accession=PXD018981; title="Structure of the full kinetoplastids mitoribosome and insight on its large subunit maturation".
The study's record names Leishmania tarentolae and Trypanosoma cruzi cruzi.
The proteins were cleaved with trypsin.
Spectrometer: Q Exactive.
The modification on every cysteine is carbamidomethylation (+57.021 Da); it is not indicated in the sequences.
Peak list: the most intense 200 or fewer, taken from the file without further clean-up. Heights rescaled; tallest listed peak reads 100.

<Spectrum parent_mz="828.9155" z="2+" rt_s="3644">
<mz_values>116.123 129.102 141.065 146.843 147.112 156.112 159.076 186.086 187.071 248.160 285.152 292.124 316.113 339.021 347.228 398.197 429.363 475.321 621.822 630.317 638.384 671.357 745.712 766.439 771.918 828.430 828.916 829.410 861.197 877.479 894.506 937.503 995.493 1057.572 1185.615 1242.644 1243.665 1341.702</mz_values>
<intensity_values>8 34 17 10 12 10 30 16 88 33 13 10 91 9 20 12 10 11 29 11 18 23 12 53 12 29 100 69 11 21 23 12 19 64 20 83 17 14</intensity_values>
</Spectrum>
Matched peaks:
- 147.112: y(1) +K
- 248.160: y(2) +T
- 347.228: y(3) +V
- 475.321: y(4) +K
- 638.384: y(5) +Y
- 766.439: y(7) +GA
- 894.506: y(8) +Q
- 1057.572: y(9) +Y
- 1185.615: y(10) +Q
- 1242.644: y(11) +G
- 621.822: y(11)++
- 1341.702: y(12) +V
- 671.357: y(12)++
- 187.071: b(2) +GE
- 316.113: b(3) +E
- 129.102: y(1)-H2O
- 877.479: y(8)-NH3
- 159.076: a(2)
- 828.916: p++
- 186.086: int. GQ
- 285.152: int. VGQ
Proposed sequence: GEEVGQYQGAYKVTK [99%]
Mods: none | Chemical formula: C73H113N19O25 | Monoisotopic mass: 1655.8155 Da | Precursor mass error: +0.6 ppm | Observed mass: 1655.816 Da | Peptide ends: one end was not made by the enzyme | Residues whose order the peaks leave open: G1-E2, G9-A10